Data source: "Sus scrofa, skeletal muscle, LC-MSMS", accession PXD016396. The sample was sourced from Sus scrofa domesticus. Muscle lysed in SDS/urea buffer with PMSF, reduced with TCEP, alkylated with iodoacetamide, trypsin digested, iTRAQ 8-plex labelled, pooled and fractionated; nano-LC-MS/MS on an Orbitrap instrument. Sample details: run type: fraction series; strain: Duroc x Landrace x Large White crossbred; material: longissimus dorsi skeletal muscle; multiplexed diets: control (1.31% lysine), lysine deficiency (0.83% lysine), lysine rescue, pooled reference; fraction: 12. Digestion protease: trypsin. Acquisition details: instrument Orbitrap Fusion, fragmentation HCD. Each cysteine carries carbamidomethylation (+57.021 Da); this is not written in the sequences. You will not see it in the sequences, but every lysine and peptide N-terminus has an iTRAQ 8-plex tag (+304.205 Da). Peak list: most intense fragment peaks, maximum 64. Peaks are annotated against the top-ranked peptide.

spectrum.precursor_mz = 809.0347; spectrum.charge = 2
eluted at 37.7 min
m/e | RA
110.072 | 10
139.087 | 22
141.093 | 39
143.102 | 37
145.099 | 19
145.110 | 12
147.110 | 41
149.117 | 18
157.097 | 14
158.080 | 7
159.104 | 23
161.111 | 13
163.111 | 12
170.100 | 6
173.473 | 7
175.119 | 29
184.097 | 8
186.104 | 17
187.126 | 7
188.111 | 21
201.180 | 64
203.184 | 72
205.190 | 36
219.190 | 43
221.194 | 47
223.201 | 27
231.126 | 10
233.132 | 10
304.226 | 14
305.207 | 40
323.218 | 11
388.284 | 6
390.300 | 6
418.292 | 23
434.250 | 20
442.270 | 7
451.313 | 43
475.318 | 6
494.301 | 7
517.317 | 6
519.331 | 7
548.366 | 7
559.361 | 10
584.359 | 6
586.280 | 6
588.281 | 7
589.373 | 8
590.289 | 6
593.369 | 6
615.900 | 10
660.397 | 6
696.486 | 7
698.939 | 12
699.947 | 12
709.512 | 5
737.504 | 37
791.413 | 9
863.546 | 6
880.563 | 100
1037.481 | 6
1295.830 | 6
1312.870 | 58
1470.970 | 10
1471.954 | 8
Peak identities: 175.119: y1, 559.361: b5 2+, 593.369: PSPVLV internal, 615.900: b6 2+, 696.486: y6, 709.512: a1, 737.504: b1, 863.546: y8-NH3, 880.563: y8, 1312.870: b7-NH3
Leading candidate: KPSPVLVLR
Probability: 95%
Mods: only the fixed ones | Molecular formula: C61[13C]14H133N19[15N]2O17 | Calculated mass: 1616.0599 Da | Mass error: -3.1 ppm | Intensity explained: 22% | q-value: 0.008 | Protein: Titin (A0A480SN35) | Protein positions: 333-341